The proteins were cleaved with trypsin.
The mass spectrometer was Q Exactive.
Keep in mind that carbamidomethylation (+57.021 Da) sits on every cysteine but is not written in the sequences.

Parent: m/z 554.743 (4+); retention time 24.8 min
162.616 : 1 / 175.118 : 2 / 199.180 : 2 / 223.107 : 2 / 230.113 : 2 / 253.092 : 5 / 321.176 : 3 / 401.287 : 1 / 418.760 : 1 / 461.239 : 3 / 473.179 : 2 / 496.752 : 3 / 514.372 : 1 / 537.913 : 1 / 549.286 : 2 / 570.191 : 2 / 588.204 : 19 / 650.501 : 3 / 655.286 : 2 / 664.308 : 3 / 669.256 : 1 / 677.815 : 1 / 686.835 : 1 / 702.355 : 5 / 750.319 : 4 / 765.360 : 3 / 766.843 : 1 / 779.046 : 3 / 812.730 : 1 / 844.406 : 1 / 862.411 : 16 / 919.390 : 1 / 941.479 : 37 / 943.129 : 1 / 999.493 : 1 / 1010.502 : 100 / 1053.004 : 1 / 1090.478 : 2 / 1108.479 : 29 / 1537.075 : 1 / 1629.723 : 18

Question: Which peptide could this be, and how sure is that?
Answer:
1. HNGYDPCNMKHPTDLDSSK - firm

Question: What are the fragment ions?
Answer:
1108.479: prec^2+
1629.723: y14
862.411: y8
664.308: y6
765.360: y7
321.176: y3
549.286: y5
570.191: b5-NH3
669.256: b11-NH3^2+
686.835: y12^2+
677.815: y12-H2O^2+
766.843: y13^2+
844.406: y8-H2O